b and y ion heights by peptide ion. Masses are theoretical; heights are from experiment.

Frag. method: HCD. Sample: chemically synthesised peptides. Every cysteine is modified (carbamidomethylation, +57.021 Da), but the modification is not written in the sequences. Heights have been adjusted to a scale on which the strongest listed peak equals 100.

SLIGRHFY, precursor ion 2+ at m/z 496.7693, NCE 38
182.081 ... 23.0% [y1] | 201.123 ... 31.0% [b2] | 314.207 ... 1.0% [b3] | 329.150 ... 11.0% [y2] | 332.698 ... 4.0% [b6(2+)] | 340.169 ... 2.0% [y5(2+)]
396.711 ... 9.0% [y6(2+)] | 406.232 ... 1.0% [b7(2+)] | 466.208 ... 12.0% [y3] | 527.330 ... 28.0% [b5] | 622.310 ... 4.0% [y4] | 664.389 ... 26.0% [b6]
679.331 ... 86.0% [y5] | 792.415 ... 100.0% [y6] | 811.457 ... 1.0% [b7] | 905.499 ... 4.0% [y7]

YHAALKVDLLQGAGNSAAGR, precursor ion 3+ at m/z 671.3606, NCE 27
232.140 ... 6.2% [y2] | 301.130 ... 81.2% [b2] | 303.178 ... 6.2% [y3] | 372.167 ... 18.8% [b3] | 374.215 ... 6.2% [y4] | 443.204 ... 6.2% [b4]
444.718 ... 9.4% [y10(2+)] | 449.743 ... 6.2% [b8(2+)] | 461.247 ... 9.4% [y5] | 501.260 ... 6.2% [y11(2+)] | 506.285 ... 18.8% [b9(2+)] | 556.288 ... 18.8% [b5]
562.827 ... 25.0% [b10(2+)] | 575.290 ... 9.4% [y6] | 626.856 ... 28.1% [b11(2+)] | 632.311 ... 50.0% [y7] | 655.367 ... 9.4% [b12(2+)] | 690.885 ... 9.4% [b13(2+)]
703.348 ... 18.8% [y8] | 719.396 ... 6.2% [b14(2+)] | 728.897 ... 6.2% [y15(2+)] | 760.370 ... 100.0% [y9] | 785.439 ... 9.4% [y16(2+)] | 820.958 ... 15.6% [y17(2+)]
856.476 ... 78.1% [y18(2+)] | 888.428 ... 56.2% [y10] | 898.478 ... 6.2% [b8] | 1001.512 ... 9.4% [y11] | 1011.562 ... 9.4% [b9] | 1124.646 ... 12.5% [b10]
1229.623 ... 3.1% [y13] | 1252.705 ... 3.1% [b11] | 1328.692 ... 3.1% [y14]

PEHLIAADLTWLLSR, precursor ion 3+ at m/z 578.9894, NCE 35
175.119 ... 17.0% [y1] | 227.103 ... 3.0% [b2] | 262.151 ... 28.0% [y2] | 295.668 ... 5.0% [b5(2+)] | 331.187 ... 12.0% [b6(2+)] | 337.703 ... 6.0% [y5(2+)]
364.162 ... 23.0% [b3] | 366.706 ... 4.0% [b7(2+)] | 375.235 ... 83.0% [y3] | 388.227 ... 3.0% [y6(2+)] | 424.219 ... 37.0% [b8(2+)] | 477.246 ... 34.0% [b4]
480.761 ... 3.0% [b9(2+)] | 488.319 ... 100.0% [y4] | 502.282 ... 2.0% [y8(2+)] | 531.285 ... 5.0% [b10(2+)] | 573.319 ... 3.0% [y10(2+)] | 590.330 ... 22.0% [b5]
661.367 ... 15.0% [b6] | 674.398 ... 73.0% [y5] | 732.404 ... 10.0% [b7] | 775.446 ... 39.0% [y6] | 847.431 ... 36.0% [b8] | 888.530 ... 4.0% [y7]
960.515 ... 11.0% [b9] | 1003.557 ... 4.0% [y8] | 1061.563 ... 9.0% [b10] | 1074.594 ... 1.0% [y9] | 1145.631 ... 1.0% [y10] | 1247.642 ... 1.0% [b11]

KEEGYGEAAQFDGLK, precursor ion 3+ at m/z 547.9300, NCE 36
147.113 ... 38.0% [y1] | 258.145 ... 14.0% [b2] | 260.197 ... 11.0% [y2] | 317.218 ... 87.0% [y3] | 332.650 ... 2.0% [b6(2+)] | 354.190 ... 4.0% [y6(2+)]
387.187 ... 15.0% [b3] | 389.708 ... 2.0% [y7(2+)] | 397.172 ... 4.0% [b7(2+)] | 432.245 ... 45.0% [y4] | 432.690 ... 2.0% [b8(2+)] | 444.209 ... 21.0% [b4]
579.314 ... 100.0% [y5] | 607.272 ... 34.0% [b5] | 664.294 ... 43.0% [b6] | 707.372 ... 54.0% [y6] | 748.339 ... 2.0% [b14(2+)] | 778.409 ... 58.0% [y7]
793.336 ... 75.0% [b7] | 849.446 ... 26.0% [y8] | 864.373 ... 37.0% [b8] | 935.411 ... 6.0% [b9] | 978.489 ... 2.0% [y9] | 1035.510 ... 2.0% [y10]
1063.469 ... 1.0% [b10]

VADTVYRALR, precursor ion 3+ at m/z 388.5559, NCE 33
171.113 ... 8.0% [b2] | 175.119 ... 48.0% [y1] | 288.203 ... 6.0% [y2] | 339.706 ... 4.0% [y5(2+)] | 359.240 ... 10.0% [y3] | 439.764 ... 79.0% [y7(2+)]
497.277 ... 44.0% [y8(2+)] | 532.796 ... 100.0% [y9(2+)] | 678.405 ... 10.0% [y5]